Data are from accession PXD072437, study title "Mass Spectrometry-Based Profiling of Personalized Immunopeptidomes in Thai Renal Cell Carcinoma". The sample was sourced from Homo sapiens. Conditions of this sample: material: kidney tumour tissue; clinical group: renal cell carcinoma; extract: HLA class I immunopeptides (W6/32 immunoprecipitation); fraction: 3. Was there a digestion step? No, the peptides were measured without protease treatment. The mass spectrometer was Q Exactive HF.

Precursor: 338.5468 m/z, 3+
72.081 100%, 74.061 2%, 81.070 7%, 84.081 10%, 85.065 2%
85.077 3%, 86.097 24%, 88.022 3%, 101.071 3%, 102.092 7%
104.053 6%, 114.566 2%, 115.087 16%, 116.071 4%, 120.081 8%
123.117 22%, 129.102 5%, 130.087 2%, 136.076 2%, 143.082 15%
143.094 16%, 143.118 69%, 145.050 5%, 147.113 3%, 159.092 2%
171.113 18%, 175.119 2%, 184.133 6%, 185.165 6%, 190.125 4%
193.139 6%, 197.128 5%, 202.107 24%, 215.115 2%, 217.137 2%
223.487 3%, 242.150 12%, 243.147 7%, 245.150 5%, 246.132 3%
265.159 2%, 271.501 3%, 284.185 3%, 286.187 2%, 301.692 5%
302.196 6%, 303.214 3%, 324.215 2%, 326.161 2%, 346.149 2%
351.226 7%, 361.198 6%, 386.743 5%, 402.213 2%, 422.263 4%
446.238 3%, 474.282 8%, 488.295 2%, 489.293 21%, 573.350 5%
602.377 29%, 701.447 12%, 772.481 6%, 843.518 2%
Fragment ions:
ion	m/z
immonium V	72.08
y1++	74.06
immonium K-NH3	84.08
immonium L/I	86.10
internal AA-CO	115.09
y1-H2O	129.10
y1-NH3	130.09
internal AA	143.08
a2	143.12
y1	147.11
immonium W	159.09
b2	171.11
b3	242.15
y3++	245.15
y2-NH3	286.19
y4++	301.69
y2	303.21
y5++	351.23
y6++	386.74
y7++	422.26
y3	489.29
y4	602.38
y5	701.45
y6	772.48
y7	843.52
Suggested sequence: AVAAVLWRK, 99%
Molecular formula: C48H80N14O10
Intensity explained: 65%
Bond coverage: 7 of 8
From protein: HLA class I histocompatibility antigen, alpha chain G (HLA-G, P17693)
Location: 326-334
Order not shown by the fragments: A1-V2